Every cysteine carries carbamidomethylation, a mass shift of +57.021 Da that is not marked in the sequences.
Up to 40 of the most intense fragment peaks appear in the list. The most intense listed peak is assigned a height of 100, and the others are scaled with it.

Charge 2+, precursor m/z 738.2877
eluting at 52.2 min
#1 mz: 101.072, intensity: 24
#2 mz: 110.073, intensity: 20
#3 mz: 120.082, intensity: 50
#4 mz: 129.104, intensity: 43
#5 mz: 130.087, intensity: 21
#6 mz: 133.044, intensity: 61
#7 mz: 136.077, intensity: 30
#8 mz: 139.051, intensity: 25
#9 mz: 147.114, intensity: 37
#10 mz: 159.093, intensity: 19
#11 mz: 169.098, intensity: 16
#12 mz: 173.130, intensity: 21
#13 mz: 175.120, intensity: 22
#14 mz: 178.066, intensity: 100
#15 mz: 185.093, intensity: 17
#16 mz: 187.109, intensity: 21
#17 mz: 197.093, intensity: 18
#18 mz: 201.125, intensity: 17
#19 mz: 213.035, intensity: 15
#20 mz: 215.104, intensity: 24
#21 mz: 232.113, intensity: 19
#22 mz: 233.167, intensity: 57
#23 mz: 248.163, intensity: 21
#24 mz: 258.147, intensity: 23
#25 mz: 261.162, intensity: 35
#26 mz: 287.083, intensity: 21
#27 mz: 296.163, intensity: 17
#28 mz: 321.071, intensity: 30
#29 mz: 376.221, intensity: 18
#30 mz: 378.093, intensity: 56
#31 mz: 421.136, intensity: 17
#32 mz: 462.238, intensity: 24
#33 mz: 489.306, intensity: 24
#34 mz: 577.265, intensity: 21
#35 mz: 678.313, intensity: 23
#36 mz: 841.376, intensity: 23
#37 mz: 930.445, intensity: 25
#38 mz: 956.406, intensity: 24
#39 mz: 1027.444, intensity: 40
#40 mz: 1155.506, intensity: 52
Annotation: 147.114 is y1 +K; 462.238 is y3 +WE; 577.265 is y4 +D; 678.313 is y5 +T; 841.376 is y6 +Y; 956.406 is y7 +N(deam); 1027.444 is y8 +A; 1155.506 is y10 +GA; 321.071 is b2 +CC; 378.093 is b3 +G; 129.104 is y1-H2O; 130.087 is y1-NH3; 258.147 is y2-H2O; 133.044 is a1; 136.077 is imm. Y; 159.093 is imm. W
Proposed peptide: CCGAAN(deam)YTDWEK
Assignment confidence: secure
Mods: deamidation on N6 | Elemental formula: C61H86N16O23S2 | Intensity explained: 45% | Order not fixed by the main ion series: W10-E11

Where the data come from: This sample is of Homo sapiens origin. Recorded for this sample: material: cell-derived extracellular matrix. Protease for the digest: trypsin. Fragment ions were generated by HCD.